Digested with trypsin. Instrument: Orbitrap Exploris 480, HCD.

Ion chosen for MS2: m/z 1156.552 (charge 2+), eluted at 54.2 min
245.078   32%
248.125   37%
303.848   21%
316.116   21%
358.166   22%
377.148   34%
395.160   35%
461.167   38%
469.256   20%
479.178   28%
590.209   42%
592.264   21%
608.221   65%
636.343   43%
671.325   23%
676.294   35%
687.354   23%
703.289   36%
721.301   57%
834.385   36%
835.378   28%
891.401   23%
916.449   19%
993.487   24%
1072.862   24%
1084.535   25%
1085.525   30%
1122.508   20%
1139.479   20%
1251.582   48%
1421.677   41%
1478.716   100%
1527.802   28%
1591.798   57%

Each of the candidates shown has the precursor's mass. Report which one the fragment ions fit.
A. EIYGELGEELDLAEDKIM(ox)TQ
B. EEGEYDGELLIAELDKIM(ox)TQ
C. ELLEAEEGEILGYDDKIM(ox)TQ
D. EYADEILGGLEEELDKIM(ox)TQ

D (EYADEILGGLEEELDKIM(ox)TQ). Matches among the b and y ions: 6 for A, 6 for B, 3 for C and 13 for D.

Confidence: 99%
Peak assignments:
245.078,DE internal
248.125,y2
316.116,ADE internal
377.148,y3-H2O
395.160,y3
461.167,b4-H2O
479.178,b4
590.209,b5-H2O
608.221,b5
636.343,y5
703.289,b6-H2O
721.301,b6
834.385,b7
891.401,b8
993.487,y8
1251.582,y10
1421.677,y12
1478.716,y13
1527.802,y14-CH4SO
1591.798,y14